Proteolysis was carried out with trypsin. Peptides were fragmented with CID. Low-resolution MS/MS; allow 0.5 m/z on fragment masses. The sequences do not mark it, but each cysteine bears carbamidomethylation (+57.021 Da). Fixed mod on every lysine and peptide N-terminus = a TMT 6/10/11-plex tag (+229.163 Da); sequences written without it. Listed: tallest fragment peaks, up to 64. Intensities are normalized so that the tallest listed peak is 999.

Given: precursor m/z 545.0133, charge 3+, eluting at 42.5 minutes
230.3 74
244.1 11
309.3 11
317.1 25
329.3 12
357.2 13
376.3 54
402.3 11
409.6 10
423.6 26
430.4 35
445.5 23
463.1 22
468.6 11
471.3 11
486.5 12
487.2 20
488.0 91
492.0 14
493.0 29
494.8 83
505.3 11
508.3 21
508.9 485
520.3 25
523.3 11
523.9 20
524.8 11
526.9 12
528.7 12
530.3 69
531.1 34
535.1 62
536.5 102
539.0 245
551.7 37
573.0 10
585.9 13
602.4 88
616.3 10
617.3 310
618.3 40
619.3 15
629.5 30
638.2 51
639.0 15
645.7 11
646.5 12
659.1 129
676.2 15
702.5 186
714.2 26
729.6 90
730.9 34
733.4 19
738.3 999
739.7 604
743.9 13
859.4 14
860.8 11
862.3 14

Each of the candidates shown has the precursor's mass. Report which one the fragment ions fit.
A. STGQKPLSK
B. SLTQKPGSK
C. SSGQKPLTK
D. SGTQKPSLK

Pick B, SLTQKPGSK. Matches (b and y ions) = 6 for A, 15 for B, 5 for C and 5 for D.

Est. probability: 99%
Matched peaks:
| m/z | ion |
|---|---|
| 376.3 | y1 |
| 463.1 | y2 |
| 520.3 | y3 |
| 617.3 | y4 |
| 488.0 | y5++ |
| 551.7 | y6++ |
| 602.4 | y7++ |
| 659.1 | y8++ |
| 317.1 | b1 |
| 430.4 | b2 |
| 508.9 | b5++ |
| 629.5 | b8++ |
| 539.0 | precursor-H2O+++ |
| 618.3 | y4 13C |